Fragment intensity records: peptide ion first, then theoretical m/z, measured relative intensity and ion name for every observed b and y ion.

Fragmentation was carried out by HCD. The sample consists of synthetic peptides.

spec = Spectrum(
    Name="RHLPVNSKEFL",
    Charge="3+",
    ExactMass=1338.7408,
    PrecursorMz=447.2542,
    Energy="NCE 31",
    mz_array=[407.251,294.167,252.656,204.129,737.383,132.102,623.340,531.296,279.170,467.256,536.308,603.373,147.587,717.415,836.451,302.190,359.211,604.830,804.448,933.504],
    intensity_array=[10000,4099,2000,1300,1300,1100,700,600,500,500,500,500,400,400,400,300,200,200,200,100],
    ion=["b3","b2","b4++","b3++","y6","y1","y5","b9++","y2","y8++","y4","b5","b2++","b6","y7","b5++","b6++","b10++","b7","y8"]
)

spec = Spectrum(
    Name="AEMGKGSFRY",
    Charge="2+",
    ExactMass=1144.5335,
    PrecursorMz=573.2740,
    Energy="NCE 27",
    mz_array=[473.234,629.304,814.421,201.087,945.461,537.755,407.714,757.399,482.737,182.081,379.203,572.283,389.149,485.251,517.244,332.127,338.182,574.265,808.366],
    intensity_array=[10000,6899,5098,3899,3701,1700,1600,1500,1300,1200,800,700,600,400,400,300,300,200,100],
    ion=["y8++","y5","y7","b2","y8","y9++","y7++","y6","b9++","y1","y6++","y4","b4","y3","b5","b3","y2","b6","b8"]
)

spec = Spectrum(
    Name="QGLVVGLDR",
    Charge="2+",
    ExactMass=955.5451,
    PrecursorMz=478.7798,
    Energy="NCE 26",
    mz_array=[460.251,559.320,658.388,299.171,771.472,828.494,186.087,175.119,398.240,290.146,403.230,280.164,497.308],
    intensity_array=[10000,8799,4299,2300,1700,1100,1000,800,700,500,400,200,100],
    ion=["y4","y5","y6","b3","y7","y8","b2","y1","b4","y2","y3","y5++","b5"]
)

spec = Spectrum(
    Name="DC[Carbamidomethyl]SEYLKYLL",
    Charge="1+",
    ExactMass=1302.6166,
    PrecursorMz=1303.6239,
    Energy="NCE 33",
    mz_array=[492.139,655.203,1059.445,536.344,276.065,768.287,1172.529,363.097,649.428,896.382,408.249,245.186,812.492],
    intensity_array=[10000,8398,7300,5200,5098,3799,2300,1801,1100,700,400,200,200],
    ion=["b4","b5","b8","y4","b2","b6","b9","b3","y5","b7","y3","y2","y6"]
)

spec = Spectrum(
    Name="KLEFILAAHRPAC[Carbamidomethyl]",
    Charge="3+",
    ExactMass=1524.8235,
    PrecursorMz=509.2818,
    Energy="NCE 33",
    mz_array=[782.373,640.298,711.336,895.457,631.381,320.653,179.048,503.239,699.372,642.830,448.232,356.171,391.690,347.138,518.297,744.465,578.308,1008.541,504.774,815.503,242.186,371.229,674.398,1155.609,250.086,590.353,886.540,512.303],
    intensity_array=[10000,7700,7598,5200,4500,4099,3301,3301,3101,3000,2200,2100,1899,1801,1801,1801,1500,1200,1100,900,700,600,500,500,400,400,400,100],
    ion=["y7","y5","y6","y8","b5","y5++","y1","y4","y12++","y11++","y8++","y6++","y7++","y3","b4","b6","y10++","y9","y9++","b7","b2","b3","b12++","y10","y2","b10++","b8","b9++"]
)

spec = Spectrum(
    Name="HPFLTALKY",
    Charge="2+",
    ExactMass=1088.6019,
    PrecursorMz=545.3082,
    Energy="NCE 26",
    mz_array=[780.440,476.779,235.119,310.176,952.550,667.356,855.497,454.771,182.081,708.429,908.535,423.260,595.345,596.319,494.297,495.271,382.187],
    intensity_array=[10000,9702,7202,5498,4199,3101,2500,2100,1899,800,700,600,600,500,400,400,300],
    ion=["b7","y8++","b2","y2","y8","b6","y7","b8++","y1","y6","b8","y3","y5","b5","y4","b4","b3"]
)

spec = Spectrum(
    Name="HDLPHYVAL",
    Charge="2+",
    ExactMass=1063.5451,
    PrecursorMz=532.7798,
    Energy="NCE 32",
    mz_array=[300.648,382.180,600.289,431.714,463.230,366.177,467.233,132.102,253.093,203.139,763.352,699.382,933.458],
    intensity_array=[10000,6802,5298,1899,1500,1200,1200,1000,1000,700,500,300,300],
    ion=["b5++","b6++","b5","b7++","b4","b3","b8++","y1","b2","y2","b6","y6","b8"]
)

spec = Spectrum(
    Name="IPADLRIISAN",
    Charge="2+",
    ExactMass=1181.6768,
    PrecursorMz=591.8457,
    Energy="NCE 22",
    mz_array=[535.304,972.547,892.561,133.061,1069.600,291.130,525.819,1050.631,211.144,786.483,204.098,446.784,673.399,779.477,901.510,979.594,397.208,404.214,490.300,510.292,666.393,282.181,517.298],
    intensity_array=[10000,2100,1899,1300,1300,1200,1100,900,800,500,400,400,400,400,400,400,300,300,300,300,300,200,200],
    ion=["y10++","y9","b8","y1","y10","y3","b10++","b10","b2","y7","y2","b8++","y6","b7","y8","b9","b4","y4","b9++","b5","b6","b3","y5"]
)

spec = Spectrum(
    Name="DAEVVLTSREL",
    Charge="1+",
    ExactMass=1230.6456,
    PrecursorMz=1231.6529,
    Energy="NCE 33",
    mz_array=[1116.626,415.182,514.251,316.114,916.546,971.516,627.335,1100.558,504.278,605.325,728.383,187.071,417.246,718.409,817.478,1045.589,815.415],
    intensity_array=[10000,7300,4500,4299,3601,1801,1500,1300,900,900,900,800,700,700,500,300,100],
    ion=["y10","b4","b5","b3","y8","b9","b6","b10","y4","y5","b7","b2","y3","y6","y7","y9","b8"]
)

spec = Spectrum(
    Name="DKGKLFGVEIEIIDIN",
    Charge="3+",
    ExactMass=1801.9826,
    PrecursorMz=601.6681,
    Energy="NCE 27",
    mz_array=[779.430,133.061,665.374,608.832,780.438,721.916,246.145,835.972,845.488,544.311,974.531,1216.657,542.330,689.398,1087.615,361.172,487.769,844.485,474.256,1329.741],
    intensity_array=[10000,5200,4600,3799,2000,1400,1000,900,800,400,400,400,300,300,300,200,200,200,100,100],
    ion=["b14++","y1","b12++","b11++","y14++","b13++","y2","b15++","b8","b10++","b9","b11","b5","b6","b10","y3","b9++","y15++","y4","b12"]
)

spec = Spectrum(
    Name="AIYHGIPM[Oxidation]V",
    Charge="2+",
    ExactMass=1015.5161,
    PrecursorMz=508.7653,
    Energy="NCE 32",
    mz_array=[655.356,362.174,542.272,376.708,265.122,899.444,118.086,185.128,485.251,752.409,328.182,450.226,832.402,669.339],
    intensity_array=[10000,7402,6099,2600,2300,1300,1200,900,900,500,300,300,300,200],
    ion=["b6","y3","b5","b7++","y2","b8","y1","b2","b4","b7","b6++","b8++","y7","y6"]
)

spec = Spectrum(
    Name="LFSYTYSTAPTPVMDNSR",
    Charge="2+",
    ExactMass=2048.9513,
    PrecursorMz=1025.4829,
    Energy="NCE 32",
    mz_array=[1016.483,1275.600,1087.520,376.194,818.383,1188.568,1438.663,261.160,1539.711,348.192,622.261,491.221,919.430,175.119,262.151,612.303,1789.806,511.255,721.330,775.366,1702.774],
    intensity_array=[10000,3301,3101,2700,2200,2100,1801,1200,1100,900,800,700,400,300,300,200,200,100,100,100,100],
    ion=["y9","y12","y10","y3","y7","y11","y13","b2","y14","b3","y5","y4","y8","y1","y2","b5","y16","b4","y6","b6","y15"]
)

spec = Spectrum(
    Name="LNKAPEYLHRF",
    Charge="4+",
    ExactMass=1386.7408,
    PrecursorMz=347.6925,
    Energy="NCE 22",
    mz_array=[425.560,481.248,516.767,459.246,387.545,572.330,321.168,735.394,368.200,230.127,286.669,322.187,432.722,580.814,864.436,166.086,427.266,214.137,228.134,356.229,961.489],
    intensity_array=[10000,6001,3601,3401,1400,1400,1300,1000,900,600,600,600,600,600,500,300,300,200,200,200,200],
    ion=["y10+++","y7++","y8++","y3","y9+++","y4","y7+++","y5","y5++","y3++","y4++","y2","y6++","y9++","y6","y1","b4","b4++","b2","b3","y7"]
)